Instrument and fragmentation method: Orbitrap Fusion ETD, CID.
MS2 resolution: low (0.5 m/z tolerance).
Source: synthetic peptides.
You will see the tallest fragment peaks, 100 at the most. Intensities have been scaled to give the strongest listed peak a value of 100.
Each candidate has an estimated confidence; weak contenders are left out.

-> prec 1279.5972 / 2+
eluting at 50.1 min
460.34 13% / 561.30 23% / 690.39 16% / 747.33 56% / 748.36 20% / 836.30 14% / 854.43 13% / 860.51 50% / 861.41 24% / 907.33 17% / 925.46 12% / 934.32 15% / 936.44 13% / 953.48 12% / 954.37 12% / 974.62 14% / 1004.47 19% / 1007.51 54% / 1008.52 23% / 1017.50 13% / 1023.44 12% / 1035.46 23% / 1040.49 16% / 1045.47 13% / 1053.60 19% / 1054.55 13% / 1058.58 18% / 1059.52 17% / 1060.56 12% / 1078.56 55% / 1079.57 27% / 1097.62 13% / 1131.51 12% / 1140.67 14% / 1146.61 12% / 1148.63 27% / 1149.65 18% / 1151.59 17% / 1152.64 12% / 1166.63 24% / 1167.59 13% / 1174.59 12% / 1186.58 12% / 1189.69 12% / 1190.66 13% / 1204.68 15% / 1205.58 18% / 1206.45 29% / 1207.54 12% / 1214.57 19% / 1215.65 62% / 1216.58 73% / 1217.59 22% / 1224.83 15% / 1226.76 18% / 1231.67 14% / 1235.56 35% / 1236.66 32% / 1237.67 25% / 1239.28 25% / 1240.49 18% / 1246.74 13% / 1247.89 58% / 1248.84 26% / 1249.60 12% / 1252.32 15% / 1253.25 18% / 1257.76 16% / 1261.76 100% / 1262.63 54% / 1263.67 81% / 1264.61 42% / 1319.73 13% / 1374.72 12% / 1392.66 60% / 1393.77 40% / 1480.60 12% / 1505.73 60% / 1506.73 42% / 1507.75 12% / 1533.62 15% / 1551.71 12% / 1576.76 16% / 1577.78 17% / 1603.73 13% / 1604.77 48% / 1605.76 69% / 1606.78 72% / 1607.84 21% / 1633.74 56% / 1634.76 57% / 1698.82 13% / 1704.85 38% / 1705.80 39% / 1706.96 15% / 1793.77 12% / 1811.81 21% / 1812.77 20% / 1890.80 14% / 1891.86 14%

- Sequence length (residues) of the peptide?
  It has 25 residues.

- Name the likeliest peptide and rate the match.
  {"YSDAGSSWAGALEGQAFLGETGLDR": 0.99}

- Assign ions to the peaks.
  460.34 -> y4; 561.30 -> y5 +T; 690.39 -> y6 +E; 747.33 -> y7 +G; 860.51 -> y8 +L; 1007.51 -> y9 +F; 1078.56 -> y10 +A; 1206.45 -> y11 +Q; 1263.67 -> y12 +G; 1392.66 -> y13 +E; 1505.73 -> y14 +L; 1576.76 -> y15 +A; 1633.74 -> y16 +G; 1704.85 -> y17 +A; 1890.80 -> y18 +W; 854.43 -> b8; 925.46 -> b9 +A; 1166.63 -> b12 +GAL; 1480.60 -> b15 +EGQ; 1551.71 -> b16 +A; 1698.82 -> b17 +F; 1811.81 -> b18 +L; 836.30 -> b8-H2O; 907.33 -> b9-H2O; 1035.46 -> b11-H2O; 1533.62 -> b16-H2O; 1793.77 -> b18-H2O; 748.36 -> y7 iso1; 861.41 -> y8 iso1; 1008.52 -> y9 iso1; 1079.57 -> y10 iso1; 1167.59 -> b12 iso1; 1207.54 -> y11 iso1; 1264.61 -> y12 iso1; 1393.77 -> y13 iso1; 1506.73 -> y14 iso1; 1577.78 -> y15 iso1; 1634.76 -> y16 iso1; 1705.80 -> y17 iso1; 1812.77 -> b18 iso1; 1891.86 -> y18 iso1